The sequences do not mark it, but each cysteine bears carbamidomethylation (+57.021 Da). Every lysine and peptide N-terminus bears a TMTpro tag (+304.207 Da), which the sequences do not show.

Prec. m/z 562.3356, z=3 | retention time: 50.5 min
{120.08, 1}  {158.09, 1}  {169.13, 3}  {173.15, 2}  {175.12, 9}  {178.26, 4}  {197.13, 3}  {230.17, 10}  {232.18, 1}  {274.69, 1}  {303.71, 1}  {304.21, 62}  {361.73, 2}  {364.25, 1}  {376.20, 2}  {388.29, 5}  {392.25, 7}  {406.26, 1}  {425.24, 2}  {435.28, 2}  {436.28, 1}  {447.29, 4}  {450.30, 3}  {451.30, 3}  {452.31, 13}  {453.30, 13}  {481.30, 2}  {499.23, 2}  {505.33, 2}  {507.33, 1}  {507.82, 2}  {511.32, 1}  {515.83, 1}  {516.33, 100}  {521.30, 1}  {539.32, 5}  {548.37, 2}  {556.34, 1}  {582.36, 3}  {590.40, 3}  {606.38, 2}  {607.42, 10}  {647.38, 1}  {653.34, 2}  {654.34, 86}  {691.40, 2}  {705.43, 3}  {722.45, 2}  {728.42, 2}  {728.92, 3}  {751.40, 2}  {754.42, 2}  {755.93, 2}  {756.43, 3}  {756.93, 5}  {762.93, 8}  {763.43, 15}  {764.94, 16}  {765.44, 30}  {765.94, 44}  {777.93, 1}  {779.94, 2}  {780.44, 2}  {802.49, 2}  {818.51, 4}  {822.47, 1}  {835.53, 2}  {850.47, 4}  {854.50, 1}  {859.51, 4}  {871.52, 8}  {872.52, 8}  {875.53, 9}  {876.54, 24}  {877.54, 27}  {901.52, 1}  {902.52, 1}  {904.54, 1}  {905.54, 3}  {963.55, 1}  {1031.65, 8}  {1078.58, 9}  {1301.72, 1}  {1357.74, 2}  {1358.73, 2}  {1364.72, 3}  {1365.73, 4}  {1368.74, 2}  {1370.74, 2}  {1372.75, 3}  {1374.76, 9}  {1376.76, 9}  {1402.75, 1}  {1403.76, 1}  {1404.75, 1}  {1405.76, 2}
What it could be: {"SFDPVLDKR": "confident, 99%"}
PTMs: only the fixed ones
Formula: C64[13C]14H127N15[15N]4O21
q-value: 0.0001
Protein: Ubiquinone biosynthesis O-methyltransferase, mitochondrial (Coq3, Q8BMS4)
Protein positions: 190-198
Order not shown by the fragments: none
Ions assigned:
120.08 → imm. F
158.09 → y1-NH3
169.13 → internal PV-CO
175.12 → y1
197.13 → internal PV
304.21 → y2(2+)
361.73 → y3(2+)
364.25 → a1
392.25 → b1
425.24 → internal DPVL
507.33 → y6-H2O(2+)
507.82 → y6-NH3(2+)
511.32 → a2
516.33 → y6(2+)
521.30 → b2-H2O
539.32 → b2
590.40 → y2-NH3
607.42 → y2
647.38 → y8(2+)
654.34 → b3
705.43 → y3-NH3
722.45 → y3
751.40 → b4
818.51 → y4-NH3
822.47 → a5
835.53 → y4
850.47 → b5
963.55 → b6
1031.65 → y6
1078.58 → b7

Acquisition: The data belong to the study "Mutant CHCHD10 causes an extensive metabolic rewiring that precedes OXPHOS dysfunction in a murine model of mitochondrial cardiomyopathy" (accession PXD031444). The sample was taken from Mus musculus. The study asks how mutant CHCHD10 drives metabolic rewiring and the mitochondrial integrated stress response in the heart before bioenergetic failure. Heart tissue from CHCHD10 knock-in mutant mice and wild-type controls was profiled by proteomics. Recorded for this sample: material: heart. Proteolysis was carried out with trypsin. Setup: Orbitrap Fusion Lumos, HCD.